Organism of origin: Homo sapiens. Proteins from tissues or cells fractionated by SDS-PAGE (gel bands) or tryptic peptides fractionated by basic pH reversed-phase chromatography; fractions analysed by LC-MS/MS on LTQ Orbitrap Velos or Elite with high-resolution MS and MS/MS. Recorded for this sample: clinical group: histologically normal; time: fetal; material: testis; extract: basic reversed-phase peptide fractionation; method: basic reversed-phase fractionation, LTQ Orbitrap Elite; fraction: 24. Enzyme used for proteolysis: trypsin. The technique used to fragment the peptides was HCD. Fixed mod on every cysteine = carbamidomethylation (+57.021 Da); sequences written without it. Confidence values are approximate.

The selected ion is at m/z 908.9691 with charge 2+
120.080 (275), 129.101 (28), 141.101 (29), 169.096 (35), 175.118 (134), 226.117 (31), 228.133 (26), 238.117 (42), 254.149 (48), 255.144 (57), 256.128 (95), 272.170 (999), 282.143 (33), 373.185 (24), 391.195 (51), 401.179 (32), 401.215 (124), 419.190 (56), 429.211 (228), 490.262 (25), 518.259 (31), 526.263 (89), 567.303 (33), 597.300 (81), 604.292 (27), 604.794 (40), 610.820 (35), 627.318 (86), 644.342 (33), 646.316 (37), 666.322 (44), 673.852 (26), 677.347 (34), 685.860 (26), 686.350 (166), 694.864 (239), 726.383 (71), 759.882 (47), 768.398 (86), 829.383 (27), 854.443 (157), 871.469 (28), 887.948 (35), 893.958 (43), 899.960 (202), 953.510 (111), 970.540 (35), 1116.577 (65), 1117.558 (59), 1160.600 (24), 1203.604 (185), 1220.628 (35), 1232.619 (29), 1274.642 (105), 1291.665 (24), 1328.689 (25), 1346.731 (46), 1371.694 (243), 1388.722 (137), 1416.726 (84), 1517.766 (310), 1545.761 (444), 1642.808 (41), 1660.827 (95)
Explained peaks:
y2+	272.170
b14+	1545.761
y13-H2O+	1517.766
imm F	120.080
y12-NH3+	1371.694
y12++	694.864
b4+	429.211
precursor-H2O++	899.960
y10-NH3+	1203.604
y12-NH3++	686.350
y7-NH3+	854.443
y12+	1388.722
y1+	175.118
y3+	401.215
y8-NH3+	953.510
y11-NH3+	1274.642
internal-PAS	256.128
b5+	526.263
y5-NH3+	627.318
y13++	768.398
b13+	1416.726
b6+	597.300
y6-NH3+	726.383
y9-NH3+	1116.577
y2-NH3+	255.144
internal-PASY	419.190
internal-YVQ	391.195
a3+	254.149
y13-NH3++	759.882
b7-H2O+	666.322
internal-PAS-H2O	238.117
b15+	1642.808
internal-PASYVQ	646.316
y8+	970.540
internal-PA	169.096
y10++	610.820
y10+	1220.628
y9++	567.303
b3+	282.143
y5+	644.342
internal-PASYV	518.259
internal-PA-CO	141.101
y7+	871.469
b8-H2O+	829.383
internal-VQ	228.133
y12-H2O++	685.860
internal-YVQV	490.262
y11+	1291.665
First choice: (-17.03)-QGIFPASYVQVSREPR - 99%
Molecular formula: C82H125N23O24 | Theoretical neutral mass: 1815.9268 Da | Cleavages seen: 11 of 15 | From protein: Vinexin (SORBS3, O60504) | Protein positions: 502-517 | Organism: Homo sapiens | Precursor neutral mass: 1815.924 Da | Residues the ladder does not order: Q1-I3, Q10-V11, S12-R13